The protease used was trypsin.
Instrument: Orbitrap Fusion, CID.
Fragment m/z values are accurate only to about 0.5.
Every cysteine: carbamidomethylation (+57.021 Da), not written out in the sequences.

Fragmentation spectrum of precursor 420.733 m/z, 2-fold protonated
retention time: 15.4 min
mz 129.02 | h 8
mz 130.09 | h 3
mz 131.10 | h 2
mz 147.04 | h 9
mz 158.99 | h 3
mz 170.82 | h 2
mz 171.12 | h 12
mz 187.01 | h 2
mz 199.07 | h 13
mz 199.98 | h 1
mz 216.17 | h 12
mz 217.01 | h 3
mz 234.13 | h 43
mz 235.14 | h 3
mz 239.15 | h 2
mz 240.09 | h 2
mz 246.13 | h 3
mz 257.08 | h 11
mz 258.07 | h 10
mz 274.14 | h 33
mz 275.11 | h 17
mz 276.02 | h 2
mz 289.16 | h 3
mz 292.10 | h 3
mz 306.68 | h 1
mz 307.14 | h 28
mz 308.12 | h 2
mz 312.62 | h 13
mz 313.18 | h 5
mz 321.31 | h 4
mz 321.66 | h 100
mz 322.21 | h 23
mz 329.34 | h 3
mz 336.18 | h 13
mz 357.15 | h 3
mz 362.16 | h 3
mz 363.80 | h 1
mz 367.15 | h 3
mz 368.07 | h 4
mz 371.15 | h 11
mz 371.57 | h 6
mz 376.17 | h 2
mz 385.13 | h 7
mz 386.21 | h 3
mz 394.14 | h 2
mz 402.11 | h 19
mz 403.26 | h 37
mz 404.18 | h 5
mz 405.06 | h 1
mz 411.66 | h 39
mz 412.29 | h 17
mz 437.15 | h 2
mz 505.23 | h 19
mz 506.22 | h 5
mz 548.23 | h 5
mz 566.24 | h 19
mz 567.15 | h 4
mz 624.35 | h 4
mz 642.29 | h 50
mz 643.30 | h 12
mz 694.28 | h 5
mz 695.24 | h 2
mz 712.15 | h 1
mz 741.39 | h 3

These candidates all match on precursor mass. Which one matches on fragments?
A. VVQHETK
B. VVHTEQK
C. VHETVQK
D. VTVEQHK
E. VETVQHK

Answer: B (VVHTEQK).

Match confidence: 99%
Matched peaks: 147.04 (y1); 275.11 (y2); 404.18 (y3); 505.23 (y4); 642.29 (y5); 321.66 (y5++); 741.39 (y6); 371.15 (y6++); 199.07 (b2); 336.18 (b3); 566.24 (b5); 694.28 (b6); 129.02 (y1-H2O); 257.08 (y2-H2O); 624.35 (y5-H2O); 312.62 (y5-H2O++); 548.23 (b5-H2O); 171.12 (a2); 411.66 (prec-H2O++); 405.06 (y3 isotope); 506.22 (y4 isotope); 567.15 (b5 isotope); 643.30 (y5 isotope); 695.24 (b6 isotope)